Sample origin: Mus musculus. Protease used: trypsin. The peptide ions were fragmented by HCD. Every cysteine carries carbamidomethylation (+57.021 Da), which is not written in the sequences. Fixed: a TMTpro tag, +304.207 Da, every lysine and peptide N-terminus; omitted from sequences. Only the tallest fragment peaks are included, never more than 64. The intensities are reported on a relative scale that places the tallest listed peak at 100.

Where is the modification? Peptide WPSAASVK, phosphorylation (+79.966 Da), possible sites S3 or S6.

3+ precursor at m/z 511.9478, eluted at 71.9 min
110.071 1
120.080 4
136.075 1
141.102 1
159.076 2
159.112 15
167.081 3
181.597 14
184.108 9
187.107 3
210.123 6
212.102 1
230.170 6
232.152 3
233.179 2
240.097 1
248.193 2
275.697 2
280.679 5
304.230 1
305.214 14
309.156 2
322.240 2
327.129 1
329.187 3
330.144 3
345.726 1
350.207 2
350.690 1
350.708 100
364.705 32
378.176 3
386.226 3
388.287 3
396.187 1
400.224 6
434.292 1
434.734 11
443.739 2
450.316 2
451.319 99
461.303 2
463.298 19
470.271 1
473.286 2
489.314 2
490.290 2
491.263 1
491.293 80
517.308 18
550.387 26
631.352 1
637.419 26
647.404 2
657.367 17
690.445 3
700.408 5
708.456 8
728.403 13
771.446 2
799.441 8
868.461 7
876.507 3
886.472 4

site: S3 | peptide: WPS(ph)AASVK. A modification at S3 accounts for y3 at 637.419 and y4 at 708.456, whereas one at S6 does not.

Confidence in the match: confident, 99%
Explained peaks:
m/z 159.076: int AS
m/z 159.112: int SV-CO
m/z 187.107: int SV
m/z 275.697: y2²⁺
m/z 305.214: tag ion
m/z 345.726: y4-H2O²⁺
m/z 434.292: y1-NH3
m/z 451.319: y1
m/z 463.298: a1
m/z 473.286: y7-H3PO4²⁺
m/z 491.293: b1
m/z 550.387: y2
m/z 637.419: y3
m/z 657.367: b3-H3PO4
m/z 690.445: y4-H2O
m/z 708.456: y4
m/z 728.403: b4-H3PO4
m/z 799.441: b5-H3PO4
m/z 886.472: b6-H3PO4